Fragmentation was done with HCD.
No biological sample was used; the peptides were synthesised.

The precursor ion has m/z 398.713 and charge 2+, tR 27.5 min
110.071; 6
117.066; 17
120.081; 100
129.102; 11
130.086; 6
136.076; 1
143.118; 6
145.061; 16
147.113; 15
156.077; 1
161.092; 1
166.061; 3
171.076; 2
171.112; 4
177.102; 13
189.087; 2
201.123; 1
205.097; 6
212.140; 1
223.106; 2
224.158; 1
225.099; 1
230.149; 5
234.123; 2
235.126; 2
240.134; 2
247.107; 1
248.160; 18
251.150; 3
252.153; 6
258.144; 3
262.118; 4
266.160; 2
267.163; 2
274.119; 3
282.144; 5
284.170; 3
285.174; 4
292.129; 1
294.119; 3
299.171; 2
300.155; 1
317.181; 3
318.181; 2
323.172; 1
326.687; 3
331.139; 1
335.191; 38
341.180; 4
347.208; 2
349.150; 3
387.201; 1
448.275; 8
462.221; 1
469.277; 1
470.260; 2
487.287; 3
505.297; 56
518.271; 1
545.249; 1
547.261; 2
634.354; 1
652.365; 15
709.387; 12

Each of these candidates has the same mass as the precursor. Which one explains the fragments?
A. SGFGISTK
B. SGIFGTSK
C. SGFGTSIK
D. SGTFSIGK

A, peptide SGFGISTK. The b and y ion matches total 11 for A, 7 for B, 9 for C and 5 for D.

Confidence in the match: very strong
Explained peaks: 120.081: immonium F, 505.297: y5, 335.191: y3, 248.160: y2, 117.066: a2, 145.061: b2, 147.113: y1, 652.365: y6, 177.102: internal GF-CO, 709.387: y7, 129.102: y1-H2O, 448.275: y4, 205.097: internal GF, 143.118: internal GI-CO, 130.086: y1-NH3, 230.149: y2-H2O, 262.118: internal GFG, 171.112: internal GI, 317.181: y3-H2O, 258.144: internal GIS, 274.119: b3-H2O, 487.287: y5-H2O, 349.150: b4, 326.687: y6^2, 240.134: internal GIS-H2O, 318.181: internal FGI, 171.076: internal ST-H2O, 189.087: internal ST, 292.129: b3, 161.092: internal ST-CO, 634.354: y6-H2O, 201.123: internal IS, 331.139: b4-H2O